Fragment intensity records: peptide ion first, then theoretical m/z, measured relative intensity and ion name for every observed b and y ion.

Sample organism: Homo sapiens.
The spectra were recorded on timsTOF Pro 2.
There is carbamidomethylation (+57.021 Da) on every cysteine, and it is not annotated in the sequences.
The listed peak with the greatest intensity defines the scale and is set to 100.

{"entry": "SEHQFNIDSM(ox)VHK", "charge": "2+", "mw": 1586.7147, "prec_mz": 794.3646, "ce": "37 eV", "peaks": [[482.199, 58, "b4"], [530.276, 69, "y4"], [617.308, 82, "y5"], [629.268, 24, "b5"], [732.334, 100, "y6"], [743.311, 73, "b6"], [845.419, 29, "y7"], [959.461, 49, "y8"], [1106.530, 93, "y9"]]}

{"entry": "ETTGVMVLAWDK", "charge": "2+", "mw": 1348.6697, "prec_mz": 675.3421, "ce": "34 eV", "peaks": [[231.098, 12, "b2"], [262.140, 21, "y2"], [389.167, 31, "b4"], [448.219, 58, "y3"], [488.235, 34, "b5"], [519.256, 94, "y4"], [632.340, 100, "y5"], [718.344, 35, "b7"], [731.409, 30, "y6"], [862.449, 98, "y7"], [961.518, 32, "y8"], [1018.539, 88, "y9"], [1119.587, 27, "y10"]]}

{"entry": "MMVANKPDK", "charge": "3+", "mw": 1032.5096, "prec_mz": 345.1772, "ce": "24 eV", "peaks": [[262.140, 59, "y2"], [263.088, 67, "b2"], [359.193, 91, "y3"], [487.287, 68, "y4"], [601.330, 100, "y5"], [672.367, 67, "y6"], [771.436, 43, "y7"]]}

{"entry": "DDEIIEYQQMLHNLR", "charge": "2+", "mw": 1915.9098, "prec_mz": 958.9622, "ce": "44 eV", "peaks": [[360.104, 100, "b3"], [402.246, 48, "y3"], [473.188, 100, "b4"], [539.305, 80, "y4"], [586.272, 50, "b5"], [652.389, 92, "y5"], [715.314, 58, "b6"], [783.429, 42, "y6"], [878.378, 26, "b7"], [911.488, 48, "y7"], [1039.547, 20, "y8"], [1331.652, 86, "y10"]]}

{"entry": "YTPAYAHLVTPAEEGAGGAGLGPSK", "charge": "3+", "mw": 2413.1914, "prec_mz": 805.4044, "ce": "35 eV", "peaks": [[265.118, 61, "b2"], [331.198, 34, "y3"], [362.171, 26, "b3"], [372.206, 39, "y9 2+"], [388.219, 21, "y4"], [402.687, 40, "b7 2+"], [407.725, 31, "y10 2+"], [433.208, 19, "b4"], [436.235, 16, "y11 2+"], [500.757, 36, "y12 2+"], [501.303, 29, "y5"], [508.764, 10, "b9 2+"], [558.325, 47, "y6"], [559.287, 37, "b10 2+"], [565.278, 29, "y13 2+"], [629.362, 57, "y7"], [643.332, 35, "b12 2+"], [649.323, 81, "y15 2+"], [686.383, 48, "y8"], [699.847, 72, "y16 2+"], [707.854, 8, "b13 2+"], [743.405, 100, "y9"], [772.375, 70, "b14 2+"], [800.886, 35, "b15 2+"], [804.367, 50, "b7"], [805.923, 19, "y18 2+"], [814.442, 37, "y10"], [836.404, 54, "b16 2+"], [864.915, 35, "b17 2+"], [871.463, 70, "y11"], [874.452, 9, "y19 2+"], [893.426, 23, "b18 2+"], [909.971, 17, "y20 2+"], [957.455, 19, "b20 2+"], [1000.506, 29, "y12"], [1016.520, 16, "b9"], [1042.508, 22, "b22 2+"], [1075.547, 45, "y23 2+"], [1091.034, 36, "b23 2+"], [1117.568, 8, "b10"], [1129.548, 16, "y13"]]}

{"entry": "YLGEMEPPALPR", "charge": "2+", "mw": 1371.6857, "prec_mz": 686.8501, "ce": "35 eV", "peaks": [[272.172, 12, "y2"], [277.155, 27, "b2"], [334.176, 20, "b3"], [385.256, 4, "y3"], [456.293, 9, "y4"], [463.219, 15, "b4"], [553.346, 11, "y5"], [594.259, 9, "b5"], [650.398, 100, "y6"], [723.302, 20, "b6"], [779.441, 22, "y7"], [910.482, 20, "y8"], [917.407, 12, "b8"], [1039.524, 8, "y9"], [1096.546, 21, "y10"], [1209.630, 8, "y11"]]}